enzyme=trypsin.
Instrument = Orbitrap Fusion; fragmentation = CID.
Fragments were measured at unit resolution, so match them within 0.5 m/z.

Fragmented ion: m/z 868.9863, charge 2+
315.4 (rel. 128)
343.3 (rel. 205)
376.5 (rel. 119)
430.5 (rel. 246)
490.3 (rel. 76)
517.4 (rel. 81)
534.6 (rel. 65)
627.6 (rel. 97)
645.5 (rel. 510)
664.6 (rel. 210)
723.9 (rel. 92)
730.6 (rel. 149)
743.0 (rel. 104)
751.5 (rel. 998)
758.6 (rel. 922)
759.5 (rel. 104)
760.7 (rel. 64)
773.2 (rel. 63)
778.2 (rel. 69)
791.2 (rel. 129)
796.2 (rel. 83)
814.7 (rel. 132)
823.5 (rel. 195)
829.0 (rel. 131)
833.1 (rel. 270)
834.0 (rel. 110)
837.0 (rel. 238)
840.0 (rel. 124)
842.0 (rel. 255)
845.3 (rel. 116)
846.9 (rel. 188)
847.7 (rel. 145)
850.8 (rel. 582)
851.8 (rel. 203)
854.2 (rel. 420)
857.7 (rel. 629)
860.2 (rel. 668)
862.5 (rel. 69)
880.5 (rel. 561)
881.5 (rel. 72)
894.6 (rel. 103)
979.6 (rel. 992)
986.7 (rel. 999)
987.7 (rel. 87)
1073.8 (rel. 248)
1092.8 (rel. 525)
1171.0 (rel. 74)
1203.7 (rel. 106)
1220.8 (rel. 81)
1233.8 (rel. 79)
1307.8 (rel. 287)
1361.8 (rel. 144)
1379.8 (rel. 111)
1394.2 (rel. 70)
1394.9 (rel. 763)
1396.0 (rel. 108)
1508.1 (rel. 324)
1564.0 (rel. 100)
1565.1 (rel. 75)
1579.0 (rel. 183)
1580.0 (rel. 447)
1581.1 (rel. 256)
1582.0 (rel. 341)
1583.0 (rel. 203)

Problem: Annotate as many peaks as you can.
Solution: 376.5 y1 +K[TMT6plex]; 664.6 y3 +C[Carbamidomethyl]Q; 751.5 y4 +S; 880.5 y5 +E; 979.6 y6 +V; 490.3 y6++; 1092.8 y7 +L; 1220.8 y8 +Q; 1307.8 y9 +S; 1394.9 y10 +S; 343.3 b1 +[TMT6plex]-L; 430.5 b2 +S; 517.4 b3 +S; 645.5 b4 +Q; 758.6 b5 +L; 857.7 b6 +V; 986.7 b7 +E; 1073.8 b8 +S; 1233.8 b9 +C[Carbamidomethyl]; 1361.8 b10 +Q; 862.5 y5-H2O; 1203.7 y8-NH3; 627.6 b4-H2O; 315.4 a1; 730.6 a5; 860.2 precursor-H2O++; 759.5 b5 iso1; 881.5 y5 iso1; 987.7 b7 iso1; 1396.0 y10 iso1

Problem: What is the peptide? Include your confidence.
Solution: [TMT6plex]-LSSQLVESC[Carbamidomethyl]QK[TMT6plex], probability 99%

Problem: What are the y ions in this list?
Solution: y1, y3, y4, y5, y6, y7, y8, y9 and y10.

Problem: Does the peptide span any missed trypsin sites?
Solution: There are none.